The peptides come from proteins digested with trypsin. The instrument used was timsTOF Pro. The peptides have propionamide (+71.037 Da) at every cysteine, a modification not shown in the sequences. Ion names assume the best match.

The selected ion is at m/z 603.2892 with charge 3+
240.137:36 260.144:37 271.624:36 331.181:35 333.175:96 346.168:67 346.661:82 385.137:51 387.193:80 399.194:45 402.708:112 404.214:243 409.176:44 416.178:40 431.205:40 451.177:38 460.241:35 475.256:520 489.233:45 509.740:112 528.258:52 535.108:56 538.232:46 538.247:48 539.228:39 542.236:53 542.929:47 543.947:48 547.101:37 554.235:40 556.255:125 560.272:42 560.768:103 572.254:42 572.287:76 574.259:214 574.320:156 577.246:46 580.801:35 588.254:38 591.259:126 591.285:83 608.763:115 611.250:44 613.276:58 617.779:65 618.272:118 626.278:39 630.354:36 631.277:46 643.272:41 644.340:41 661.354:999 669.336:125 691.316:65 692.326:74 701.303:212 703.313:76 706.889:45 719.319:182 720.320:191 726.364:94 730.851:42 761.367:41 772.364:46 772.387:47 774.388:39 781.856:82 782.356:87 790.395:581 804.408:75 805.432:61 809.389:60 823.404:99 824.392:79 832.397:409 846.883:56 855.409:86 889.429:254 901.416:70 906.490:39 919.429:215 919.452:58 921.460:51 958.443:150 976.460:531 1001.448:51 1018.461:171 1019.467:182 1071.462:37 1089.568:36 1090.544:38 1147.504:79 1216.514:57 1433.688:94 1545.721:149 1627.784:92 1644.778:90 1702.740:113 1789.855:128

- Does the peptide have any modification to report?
  No, nothing to report.

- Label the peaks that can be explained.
  333.175 y3, 404.214 y4, 475.256 y5, 574.320 y6, 661.354 y7, 331.181 y7²⁺, 790.395 y8, 919.429 y9, 976.460 y10, 730.851 y14²⁺, 1644.778 y16, 572.254 b5, 719.319 b6, 832.397 b7, 889.429 b8, 1018.461 b9, 509.740 b9²⁺, 1147.504 b10, 574.259 b10²⁺, 617.779 b11²⁺, 387.193 y4-NH3, 772.387 y8-H2O, 901.416 y9-H2O, 958.443 y10-H2O, 1627.784 y16-NH3, 554.235 b5-H2O, 701.303 b6-H2O, 1216.514 b11-H2O, 608.763 b11-H2O²⁺, 691.316 a6, 804.408 a7, 556.255 int. PSHSF, 669.336 int. PSHSFI, 1019.467 b9 iso1

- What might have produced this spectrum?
  - YPSHSFIGEESVAAGEK: very high